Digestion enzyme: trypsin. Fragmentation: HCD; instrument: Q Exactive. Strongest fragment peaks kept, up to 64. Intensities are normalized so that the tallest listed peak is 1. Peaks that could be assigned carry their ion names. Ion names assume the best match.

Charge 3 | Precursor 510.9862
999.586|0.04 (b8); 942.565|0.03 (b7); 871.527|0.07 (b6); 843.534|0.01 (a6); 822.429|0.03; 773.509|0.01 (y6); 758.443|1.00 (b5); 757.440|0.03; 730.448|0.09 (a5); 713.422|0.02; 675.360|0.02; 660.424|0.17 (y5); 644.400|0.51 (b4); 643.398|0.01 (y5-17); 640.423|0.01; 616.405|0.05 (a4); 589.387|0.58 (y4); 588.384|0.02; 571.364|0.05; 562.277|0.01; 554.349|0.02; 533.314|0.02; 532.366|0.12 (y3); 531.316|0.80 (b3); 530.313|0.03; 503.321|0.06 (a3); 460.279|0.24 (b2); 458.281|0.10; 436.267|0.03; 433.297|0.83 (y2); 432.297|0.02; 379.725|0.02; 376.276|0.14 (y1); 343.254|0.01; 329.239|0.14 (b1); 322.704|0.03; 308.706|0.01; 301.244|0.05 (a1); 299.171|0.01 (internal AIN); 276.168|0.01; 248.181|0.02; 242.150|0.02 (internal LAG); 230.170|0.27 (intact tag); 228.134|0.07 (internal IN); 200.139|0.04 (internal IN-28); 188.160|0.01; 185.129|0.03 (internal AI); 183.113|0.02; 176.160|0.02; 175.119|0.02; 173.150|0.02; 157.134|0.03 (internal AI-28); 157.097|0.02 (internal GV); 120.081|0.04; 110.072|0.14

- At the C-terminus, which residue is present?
  Lysine, i.e. K.

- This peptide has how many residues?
  11 amino acid residues.

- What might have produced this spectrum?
  (+229.16)-VMAINLAGVGK(+229.16)
Confidence in the match: 99%

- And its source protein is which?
  Titin (Ttn, A2ASS6), residues 22039 to 22049.

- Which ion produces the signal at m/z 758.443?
  mz=758.443; ion=b5; description=the first 5 residues (VMAIN), charge 1+

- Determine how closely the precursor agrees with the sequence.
  The computed m/z is 510.9862; the error is therefore -0.1 ppm.